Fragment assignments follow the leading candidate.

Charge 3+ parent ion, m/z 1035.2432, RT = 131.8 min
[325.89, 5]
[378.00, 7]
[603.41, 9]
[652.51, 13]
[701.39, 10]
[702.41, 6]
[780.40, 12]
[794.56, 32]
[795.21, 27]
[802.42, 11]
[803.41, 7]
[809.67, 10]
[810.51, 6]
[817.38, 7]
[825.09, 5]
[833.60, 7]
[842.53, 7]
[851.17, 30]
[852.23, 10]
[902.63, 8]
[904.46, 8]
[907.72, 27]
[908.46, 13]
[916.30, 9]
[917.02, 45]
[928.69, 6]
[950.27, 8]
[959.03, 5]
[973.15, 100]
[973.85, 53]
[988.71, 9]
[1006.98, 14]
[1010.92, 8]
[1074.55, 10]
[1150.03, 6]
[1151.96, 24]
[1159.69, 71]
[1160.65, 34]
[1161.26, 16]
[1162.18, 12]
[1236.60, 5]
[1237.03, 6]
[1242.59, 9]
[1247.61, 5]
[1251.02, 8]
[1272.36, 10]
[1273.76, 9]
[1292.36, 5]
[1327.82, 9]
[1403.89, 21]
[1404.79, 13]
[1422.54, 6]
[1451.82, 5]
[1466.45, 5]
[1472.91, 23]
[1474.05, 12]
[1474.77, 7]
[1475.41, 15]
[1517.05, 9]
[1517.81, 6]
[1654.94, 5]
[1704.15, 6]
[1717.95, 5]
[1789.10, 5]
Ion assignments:
603.41: b4
652.51: b12^2+ or y14^3+
701.39: y3
794.56: b14^2+
802.42: y4
803.41: y4 M+1
817.38: b6
851.17: b15^2+
904.46: b7
907.72: b16-H2O^2+
916.30: b16^2+
973.15: b17^2+
1006.98: y15^2+
1074.55: b9-H2O
1151.96: b20^2+
1159.69: y7
1160.65: y7 M+1
1236.60: b22-H2O^2+
1251.02: y20^2+
1403.89: y9
1404.79: y9 M+1
1517.05: y10
Suggested sequence: (+304.21)-GGALLTSTSGPGFHLMLPFITSYK(+304.21) (0.90)
Intensity explained: 52%
Bond coverage: 10 of 23
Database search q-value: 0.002
Source protein: Erlin-2 (Erlin2, Q8BFZ9)
Protein's organism: Mus musculus
Stretches of unproven order: G1-L4, L5-T6, T8-S9, G10-H14, P18-I20, S22-K24

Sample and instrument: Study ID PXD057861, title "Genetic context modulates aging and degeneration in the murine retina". The biological material was derived from Mus musculus. Experimental condition: material: retina; mixed conditions: nine mouse strains at 4, 12 and 18 months, both sexes, plus pooled carrier channel. The protease here was trypsin. The instrument was Orbitrap Eclipse, and the fragmentation method was CID. Fragment masses are of low resolution, good to about 0.5 m/z.